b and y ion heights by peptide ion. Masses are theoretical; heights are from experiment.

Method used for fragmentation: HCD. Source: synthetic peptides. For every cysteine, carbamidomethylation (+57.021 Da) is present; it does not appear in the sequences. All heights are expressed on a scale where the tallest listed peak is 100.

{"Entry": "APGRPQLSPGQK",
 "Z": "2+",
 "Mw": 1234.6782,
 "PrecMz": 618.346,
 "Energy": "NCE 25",
 "peakList": [[147.113, 26, "y1+"], [275.171, 6, "y2+"], [382.220, 19, "b4+"], [429.246, 86, "y4+"], [516.278, 22, "y5+"], [534.301, 20, "y10++"], [545.294, 42, "b11++"], [582.828, 30, "y11++"], [607.331, 6, "b6+"], [720.415, 20, "b7+"], [807.447, 100, "b8+"], [854.473, 22, "y8+"], [961.521, 17, "b10+"], [1067.596, 5, "y10+"], [1089.580, 38, "b11+"]]}

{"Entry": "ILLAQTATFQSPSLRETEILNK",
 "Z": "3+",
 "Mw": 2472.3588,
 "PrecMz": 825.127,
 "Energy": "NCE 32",
 "peakList": [[147.113, 16, "y1+"], [227.175, 100, "b2+"], [261.156, 35, "y2+"], [340.259, 24, "b3+"], [374.240, 22, "y3+"], [411.297, 4, "b4+"], [487.324, 10, "y4+"], [650.367, 7, "y11++"], [693.883, 11, "y12++"], [757.912, 8, "y13++"], [831.446, 18, "y14++"], [881.970, 12, "y15++"], [917.489, 18, "y16++"], [968.013, 24, "y17++"], [1002.558, 7, "y8+"], [1032.042, 14, "y18++"], [1067.561, 24, "y19++"], [1124.103, 10, "y20++"], [1299.727, 22, "y11+"], [1386.759, 24, "y12+"], [1514.817, 9, "y13+"], [1661.886, 7, "y14+"], [1762.933, 6, "y15+"]]}

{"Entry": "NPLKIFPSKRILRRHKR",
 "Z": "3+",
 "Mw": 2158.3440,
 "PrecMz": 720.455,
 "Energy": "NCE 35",
 "peakList": [[175.119, 60, "y1+"], [212.103, 41, "b2+"], [325.187, 55, "b3+"], [440.273, 14, "y3+"], [453.282, 10, "b4+"], [566.366, 17, "b5+"], [723.966, 39, "y11++"], [797.500, 75, "y12++"], [854.042, 84, "y13++"], [918.089, 100, "y14++"], [974.631, 26, "y15++"]]}

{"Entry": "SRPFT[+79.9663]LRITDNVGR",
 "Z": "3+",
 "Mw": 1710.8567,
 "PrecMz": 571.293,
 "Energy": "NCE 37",
 "peakList": [[175.119, 65, "y1+"], [232.140, 10, "y2+"], [244.140, 53, "b2+"], [331.209, 11, "y3+"], [445.252, 100, "y4+"], [465.759, 13, "y8++"], [488.262, 8, "b4+"], [522.301, 82, "y9++"], [560.279, 25, "y5+"], [634.313, 8, "b10++"], [661.326, 62, "y6+"], [774.410, 49, "y7+"]]}

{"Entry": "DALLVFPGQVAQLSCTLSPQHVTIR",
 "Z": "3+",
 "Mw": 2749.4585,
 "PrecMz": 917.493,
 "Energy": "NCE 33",
 "peakList": [[175.119, 15, "y1+"], [187.071, 27, "b2+"], [288.203, 3, "y2+"], [300.155, 100, "b3+"], [389.251, 16, "y3+"], [413.239, 51, "b4+"], [425.748, 2, "y7++"], [488.319, 9, "y4+"], [512.308, 16, "b5+"], [625.378, 7, "y5+"], [656.346, 1, "y11++"], [659.376, 3, "b6+"], [699.862, 1, "y12++"], [756.404, 2, "y13++"], [820.433, 2, "y14++"], [850.489, 33, "y7+"], [855.951, 7, "y15++"], [905.486, 4, "y16++"], [937.521, 19, "y8+"], [969.515, 2, "y17++"], [998.026, 3, "y18++"], [1046.552, 56, "y19++"], [1050.605, 7, "y9+"], [1120.086, 34, "y20++"], [1151.653, 6, "y10+"], [1169.620, 7, "y21++"], [1311.684, 6, "y11+"], [1398.716, 11, "y12+"], [1511.800, 3, "y13+"]]}